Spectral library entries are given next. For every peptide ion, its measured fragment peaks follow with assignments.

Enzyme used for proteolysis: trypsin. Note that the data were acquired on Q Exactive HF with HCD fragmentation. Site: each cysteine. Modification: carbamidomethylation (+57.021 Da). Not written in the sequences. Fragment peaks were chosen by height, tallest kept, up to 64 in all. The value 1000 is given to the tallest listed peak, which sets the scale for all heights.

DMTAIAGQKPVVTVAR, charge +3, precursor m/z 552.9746
120.081 47
129.065 44 internal AG
129.102 322
136.076 60
143.118 129
145.097 44 internal TA-CO
147.113 53
157.133 45 internal AI-CO
159.092 50
169.133 48 internal PV-CO
171.076 293
171.112 201
173.093 54 internal TA
175.118 106 y(1)
185.128 60 internal AI
186.088 49 internal GQ
197.129 49 internal PV
201.122 102 internal VT
219.079 366 a(2)
229.119 83
240.132 93
246.157 76 y(2)
247.074 157 b(2)
257.124 50 internal AGQ
286.176 46 internal TAI
300.156 68
330.111 179 b(3)-H2O
348.121 87 b(3)
371.235 50 y(7)++
375.201 51
401.148 169 b(4)-H2O
419.160 64 b(4)
435.283 89 y(8)++
446.271 88 y(4)
496.244 134
527.820 103 y(10)++
545.340 113 y(5)
546.648 42
563.339 394 y(11)++
619.880 327 y(12)++
634.298 82
635.301 88
644.402 58 y(6)
655.400 316 y(13)++
687.359 92
705.334 204
705.924 543 y(14)++
706.327 130
741.460 1000 y(7)
749.398 86
789.394 51
802.418 50
806.414 50
834.376 149
835.379 273
869.557 138 y(8)
894.419 45
921.440 43
933.440 62
934.445 187
1004.480 52
1005.474 119
1054.631 100 y(10)
1125.670 81 y(11)
How sure: firm

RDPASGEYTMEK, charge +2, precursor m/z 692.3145
129.102 885 y(1)-H2O
130.086 438 y(1)-NH3
143.117 579
147.112 822 y(1)
155.664 271
258.144 591 y(2)-H2O
272.135 852 b(2)
392.093 276
482.887 258
508.245 346 y(4)
660.314 282
671.287 316
683.307 1000 p-H2O++
713.315 908 b(7)
720.344 353
776.357 430
876.378 491 b(8)
977.421 718 b(9)
1080.467 425 a(10)
1107.467 364
1108.468 998 b(10)
1112.488 575 y(10)
1113.475 366
1237.502 1000 b(11)
How sure: firm

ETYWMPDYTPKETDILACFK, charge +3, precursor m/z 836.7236
185.092 61
187.087 39
191.081 42
195.076 43
203.103 57 a(2)
213.087 200 b(2)-H2O
226.155 31 internal PK
231.098 71 b(2)
237.124 26 internal TY-CO
265.118 20 internal TY
290.132 33
294.181 64 y(2)
322.155 69 internal YW-CO
330.145 28
344.127 21 internal MPD
350.149 146 internal YW
358.139 43
376.150 169 b(3)-H2O
394.160 84 b(3)
454.213 83 y(3)
459.186 46
477.197 77 internal PDYT
525.251 71 y(4)
534.235 118
552.245 35 a(4)
562.228 223 b(4)-H2O
580.241 57 b(4)
590.235 20
608.237 30
638.330 55 y(5)
661.345 103 y(11)++
677.411 65
693.269 21 b(5)-H2O
711.275 33 b(5)
711.868 37 y(12)++
712.376 40 y(12)++ isotope
751.416 76 y(6)
784.383 31
784.897 34
793.399 81 y(13)++
797.448 31
850.916 52 y(14)++
866.448 27 y(7)
868.476 39
877.429 28
890.431 71 y(15)-H2O++
899.439 1000 y(15)++
955.953 34 y(16)-H2O++
964.961 410 y(16)++
966.445 39
967.492 54 y(8)
1028.513 40
1047.464 36
1057.996 134 y(17)++
1096.533 68 y(9)
1139.538 80 y(18)++
1160.540 31
1224.630 25 y(10)
1321.683 370 y(11)
1344.662 30
1422.728 59 y(12)
1585.792 29 y(13)
1797.902 54
1798.858 46
How sure: firm

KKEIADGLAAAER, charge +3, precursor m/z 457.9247
102.055 102 imm. E
110.071 72
115.086 86 internal AA-CO
120.081 103
129.102 707 b(2)++
130.086 75
136.075 161
143.081 95 internal AA
143.118 108 internal GL-CO
147.113 127
157.133 41
171.112 47 internal GL
173.091 37
175.119 305 y(1)
183.149 71
204.133 54
207.112 57
215.138 54 internal EI-CO
240.133 40
243.134 48 internal EI
259.139 63 y(5)++
261.155 51
263.172 40
271.688 50
286.139 40 internal DGL
301.185 158
304.160 93 y(2)
375.197 336 y(3)
405.248 91
405.741 66
414.251 242
428.249 39 b(8)++
429.203 37 y(4)-NH3
429.887 139
446.235 757 y(4)
460.257 62
487.299 36
490.261 57
500.242 35 y(5)-NH3
517.271 1000 y(5)
531.283 89
543.784 71
570.357 71 b(5)
573.340 47
586.797 84
595.803 74
600.323 170
616.315 35
619.856 38
626.314 39
630.352 58 y(6)
644.330 158
650.847 36
671.370 37
685.406 88
686.420 172
687.407 95
724.393 47 b(7)-H2O
725.384 44 b(7)-NH3
742.409 221 b(7)
785.487 56
813.439 63
855.489 104 b(8)
926.519 42 b(9)
How sure: firm

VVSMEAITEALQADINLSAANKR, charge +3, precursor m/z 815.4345
171.149 894 a(2)
175.118 173 y(1)
191.084 160 internal SM-CO
199.144 399 b(2)
201.087 113 internal EA
219.079 168 internal SM
223.155 157
231.097 98 internal TE
251.150 172
268.165 259 b(3)-H2O
286.175 263 b(3)
302.134 121 internal TEA
332.125 99 internal MEA
348.121 267 internal SME
370.107 150
401.148 117
415.217 161 internal EAIT
416.299 88
419.158 352 internal SMEA
441.144 163
486.251 87
518.228 129
559.329 132 y(5)
597.288 104
615.292 93
617.293 118 b(6)
646.358 375 y(6)
650.855 123 y(12)++
707.390 100 y(13)++
707.896 115 y(13)++ isotope
742.912 232 y(14)++
759.444 145 y(7)
807.428 273 y(15)++
833.364 106
849.441 130 y(16)-NH3++
857.956 864 y(16)++
873.490 476 y(8)
914.503 492 y(17)++
940.963 133
941.495 95 y(18)-NH3++
950.017 411 y(18)++
950.514 555 y(18)++ isotope
986.578 364 y(9)
987.532 89
990.480 113
1003.526 122
1005.519 96 y(19)-H2O++
1014.538 557 y(19)++
1032.496 90
1038.514 91
1080.054 168 y(20)++
1101.598 525 y(10)
1115.059 142 y(21)-NH3++
1123.578 1000 y(21)++
1172.637 746 y(11)
1283.665 124 y(12)-NH3
1300.694 720 y(12)
1302.689 100
1380.708 114
1413.768 343 y(13)
1484.813 262 y(14)
1485.793 132
1613.830 131
1714.899 283 y(16)
How sure: firm

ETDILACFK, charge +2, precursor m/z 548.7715
84.045 78 imm. E-H2O
84.081 127 imm. K-NH3
86.055 29
86.091 36
86.097 1000 imm. L/I
88.040 44 imm. D
102.055 90 a(1)
120.081 55 imm. F
129.102 227 y(1)-H2O
130.086 40 y(1)-NH3
133.043 49 imm. C(cam)
136.075 82
140.070 105
143.118 26
147.112 95 y(1)
158.081 39
167.082 27
175.118 33
183.149 29
185.091 83
195.076 130
199.180 174 internal IL-CO
200.139 57
201.123 134 internal DI-CO
203.103 78 a(2)
211.144 38
213.086 88 b(2)-H2O
215.138 23
227.175 64 internal IL
229.118 43 internal DI
231.096 46 b(2)
232.075 51 internal AC
240.134 25
258.144 40
276.156 36
288.203 40
294.180 121 y(2)
310.102 57
328.113 129 b(3)-H2O
345.158 59 internal LAC
346.123 66 b(3)
389.238 56
395.191 37
413.200 213
431.213 27
440.258 24
441.194 93 b(4)-H2O
454.210 209 y(3)
502.320 26
525.160 38
525.247 493 y(4)
538.312 25
573.257 26
579.314 33
603.366 47
638.332 677 y(5)
673.856 32
709.369 73
732.407 64
751.418 104 y(6)
799.414 59
866.441 207 y(7)
993.471 24
1089.557 28
How sure: firm